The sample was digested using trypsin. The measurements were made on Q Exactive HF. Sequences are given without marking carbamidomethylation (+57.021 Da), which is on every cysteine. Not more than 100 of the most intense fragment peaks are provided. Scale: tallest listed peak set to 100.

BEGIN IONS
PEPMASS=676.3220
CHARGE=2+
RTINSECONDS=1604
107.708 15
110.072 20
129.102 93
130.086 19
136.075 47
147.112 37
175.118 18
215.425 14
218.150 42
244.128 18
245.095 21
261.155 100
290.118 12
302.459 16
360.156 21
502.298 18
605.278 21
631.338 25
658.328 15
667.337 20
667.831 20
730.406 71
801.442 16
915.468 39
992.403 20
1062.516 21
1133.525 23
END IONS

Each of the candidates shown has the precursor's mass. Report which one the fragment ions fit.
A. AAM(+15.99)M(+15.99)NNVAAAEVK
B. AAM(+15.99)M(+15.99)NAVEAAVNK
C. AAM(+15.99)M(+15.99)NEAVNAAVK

The peptide is AAM(+15.99)M(+15.99)NAVEAAVNK (B). Matching the b and y ions to the spectrum gives 5 for A, 10 for B and 6 for C.

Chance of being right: 99%
Assignments:
  129.102 y1-18
  130.086 y1-17
  147.112 y1
  244.128 y2-17
  261.155 y2
  290.118 b3
  502.298 y5
  605.278 y11^2
  631.338 y6
  730.406 y7
  801.442 y8
  915.468 y9
  992.403 b10
  1062.516 y10